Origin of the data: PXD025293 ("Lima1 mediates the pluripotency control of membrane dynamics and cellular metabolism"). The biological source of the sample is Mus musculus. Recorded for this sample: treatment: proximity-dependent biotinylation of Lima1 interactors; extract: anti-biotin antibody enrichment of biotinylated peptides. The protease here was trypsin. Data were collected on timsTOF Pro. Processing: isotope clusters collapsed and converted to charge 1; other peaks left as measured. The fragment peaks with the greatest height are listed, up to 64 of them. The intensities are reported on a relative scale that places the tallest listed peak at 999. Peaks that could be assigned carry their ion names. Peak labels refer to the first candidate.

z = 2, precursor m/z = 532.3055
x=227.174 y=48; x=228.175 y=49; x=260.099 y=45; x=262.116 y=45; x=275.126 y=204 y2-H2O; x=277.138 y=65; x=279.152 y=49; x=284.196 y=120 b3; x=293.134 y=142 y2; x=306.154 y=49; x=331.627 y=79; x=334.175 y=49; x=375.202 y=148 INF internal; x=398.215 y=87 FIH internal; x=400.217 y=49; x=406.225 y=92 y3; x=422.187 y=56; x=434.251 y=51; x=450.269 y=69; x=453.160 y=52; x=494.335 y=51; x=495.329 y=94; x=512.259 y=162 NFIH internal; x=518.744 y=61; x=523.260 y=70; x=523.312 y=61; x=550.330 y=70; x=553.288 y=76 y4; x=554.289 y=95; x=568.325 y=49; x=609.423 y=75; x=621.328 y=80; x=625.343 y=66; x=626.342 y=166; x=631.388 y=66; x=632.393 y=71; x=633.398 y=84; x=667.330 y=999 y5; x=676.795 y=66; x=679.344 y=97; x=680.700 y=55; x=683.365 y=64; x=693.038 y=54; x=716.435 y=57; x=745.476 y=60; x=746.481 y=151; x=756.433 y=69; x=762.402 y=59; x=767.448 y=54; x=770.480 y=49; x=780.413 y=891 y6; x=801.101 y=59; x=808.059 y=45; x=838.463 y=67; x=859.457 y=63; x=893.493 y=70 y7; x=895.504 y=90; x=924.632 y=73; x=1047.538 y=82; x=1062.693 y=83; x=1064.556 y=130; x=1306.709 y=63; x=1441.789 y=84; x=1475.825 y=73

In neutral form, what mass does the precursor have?
Take the m/z, subtract 1.00728, multiply what remains by 2, and you get 1062.596 Da.

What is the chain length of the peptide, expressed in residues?
Its length is 9 residues.

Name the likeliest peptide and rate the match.
GLLINFIHH
Confidence: very strong
Runners-up: n/a

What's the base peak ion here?
Peak at m/z 667.330, assigned y5: the last 5 residues (NFIHH), charge 1+.

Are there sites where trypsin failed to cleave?
Zero missed sites.

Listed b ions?
b3.

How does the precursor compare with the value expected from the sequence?
Referenced to the computed m/z of 532.3060, the error is -0.9 ppm.